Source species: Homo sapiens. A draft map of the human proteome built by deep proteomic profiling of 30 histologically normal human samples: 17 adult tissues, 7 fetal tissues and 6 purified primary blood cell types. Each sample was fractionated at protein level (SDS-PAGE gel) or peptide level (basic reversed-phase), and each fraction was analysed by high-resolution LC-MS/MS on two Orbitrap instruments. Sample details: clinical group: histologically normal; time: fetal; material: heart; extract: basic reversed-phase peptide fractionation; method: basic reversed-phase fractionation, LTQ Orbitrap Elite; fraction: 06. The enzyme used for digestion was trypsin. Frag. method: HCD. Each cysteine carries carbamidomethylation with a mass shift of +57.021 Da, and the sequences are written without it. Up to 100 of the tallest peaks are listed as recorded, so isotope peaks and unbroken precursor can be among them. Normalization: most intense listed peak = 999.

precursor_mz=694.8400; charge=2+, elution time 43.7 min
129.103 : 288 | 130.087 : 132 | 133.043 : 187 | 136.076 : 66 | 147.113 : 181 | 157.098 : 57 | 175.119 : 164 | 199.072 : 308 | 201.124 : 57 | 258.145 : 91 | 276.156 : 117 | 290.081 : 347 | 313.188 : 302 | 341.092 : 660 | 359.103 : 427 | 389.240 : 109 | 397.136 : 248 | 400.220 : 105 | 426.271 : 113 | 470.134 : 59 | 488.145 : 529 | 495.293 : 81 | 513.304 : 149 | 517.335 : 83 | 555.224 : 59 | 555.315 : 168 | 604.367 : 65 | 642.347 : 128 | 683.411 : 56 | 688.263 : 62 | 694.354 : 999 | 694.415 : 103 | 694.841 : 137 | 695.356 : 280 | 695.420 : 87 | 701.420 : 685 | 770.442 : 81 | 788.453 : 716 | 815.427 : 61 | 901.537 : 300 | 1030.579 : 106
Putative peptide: [Gln->pyro-Glu]-QSCELSPSKLEK
Match confidence: very strong
Also possible: none in contention
Mods: cyclisation to pyroglutamate on the N-terminus
Molecular formula: C58H97N15O22S
Monoisotopic mass: 1387.6653 Da
Explained intensity: 72%
Bonds covered: 10 of 11
Species: Homo sapiens
Precursor neutral mass: 1387.665 Da
Order not fixed by the main ion series: Q1-S2
Fragment matches:
y1	147.113
y2	276.156
y3	389.240
y4	517.335
y5	604.367
y6	701.420
y7	788.453
y8	901.537
y9	1030.579
b2	199.072
b3	359.103
b4	488.145
b6	688.263
y1-H2O	129.103
y1-NH3	130.087
y2-H2O	258.145
y6-H2O	683.411
y7-H2O	770.442
b3-H2O	341.092
b4-H2O	470.134
parent++	694.841
int(LS)	201.124
int(CE)	290.081
int(PSK)	313.188
int(SPSK)	400.220
int(PSKL)	426.271
int(PSKLE)	555.315
immonium C(cam)	133.043